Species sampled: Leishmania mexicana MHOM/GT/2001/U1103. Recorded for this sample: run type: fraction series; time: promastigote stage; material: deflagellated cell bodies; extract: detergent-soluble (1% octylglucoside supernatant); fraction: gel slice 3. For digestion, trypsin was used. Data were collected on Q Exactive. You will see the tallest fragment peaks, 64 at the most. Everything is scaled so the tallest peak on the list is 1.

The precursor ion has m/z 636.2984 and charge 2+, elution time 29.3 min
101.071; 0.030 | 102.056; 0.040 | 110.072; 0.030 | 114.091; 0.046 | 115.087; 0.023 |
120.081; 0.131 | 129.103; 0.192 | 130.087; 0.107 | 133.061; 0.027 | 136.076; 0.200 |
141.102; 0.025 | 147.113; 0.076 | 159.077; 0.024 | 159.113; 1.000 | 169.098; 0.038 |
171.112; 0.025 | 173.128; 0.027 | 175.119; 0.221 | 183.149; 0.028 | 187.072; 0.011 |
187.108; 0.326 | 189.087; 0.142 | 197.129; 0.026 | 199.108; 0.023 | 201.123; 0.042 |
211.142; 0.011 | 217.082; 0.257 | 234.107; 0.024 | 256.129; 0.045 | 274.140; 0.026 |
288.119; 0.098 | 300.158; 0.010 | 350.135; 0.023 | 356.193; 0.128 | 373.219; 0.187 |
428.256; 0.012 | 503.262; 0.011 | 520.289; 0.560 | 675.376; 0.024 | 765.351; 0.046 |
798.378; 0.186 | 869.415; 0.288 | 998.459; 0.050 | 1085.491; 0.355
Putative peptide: SVSEAYDFPTR
Confidence: high
Modified residues: none; Mass error: -0.6 ppm; Backbone bonds with an ion: 7 of 10; From protein: Methyltransferase type 11 domain-containing protein (LMXM_26_2000, E9AYI0); Position in protein: 102-112; Precursor neutral mass: 1270.582 Da; Order taken from the database: S1-V2, Y6-D7, P9-T10
Ion assignments: imm E 102.056; imm F 120.081; imm Y 136.076; a2 159.113; b2-H2O 169.098; internal-PT-CO 171.112; y1 175.119; b2 187.108; internal-SE-CO 189.087; internal-PT 199.108; internal-SE 217.082; b3-H2O 256.129; b3 274.140; internal-SEA 288.119; internal-AYD 350.135; y3-NH3 356.193; y3 373.219; y4-NH3 503.262; y4 520.289; y6 798.378; y7 869.415; y8 998.459; y9 1085.491